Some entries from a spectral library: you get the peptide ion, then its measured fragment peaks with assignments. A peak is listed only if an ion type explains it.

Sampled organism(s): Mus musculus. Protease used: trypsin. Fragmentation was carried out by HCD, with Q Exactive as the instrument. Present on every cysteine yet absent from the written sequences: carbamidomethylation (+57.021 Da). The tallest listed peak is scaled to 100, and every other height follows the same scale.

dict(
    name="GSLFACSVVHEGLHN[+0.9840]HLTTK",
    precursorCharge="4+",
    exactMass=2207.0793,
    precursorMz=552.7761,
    peak_list=[
    (240.133, 94, "b(3)-H2O"),
    (248.159, 31, "y(2)"),
    (258.144, 26, "b(3)"),
    (347.137, 26, "int(CSV)"),
    (349.206, 56, "y(3)"),
    (599.350, 100, "y(5)"),
    (644.323, 54, "y(11)^2"),
    (693.855, 42, "y(12)^2"),
    (714.375, 63, "y(6)"),
    (786.906, 47, "y(14)^2"),
    (851.432, 32, "y(7)"),
    (866.922, 45, "y(15)^2"),
    (1021.537, 29, "y(9)"),
    (1150.584, 26, "y(10)"),
    (1287.635, 29, "y(11)")
]
)
Estimated probability: 0.99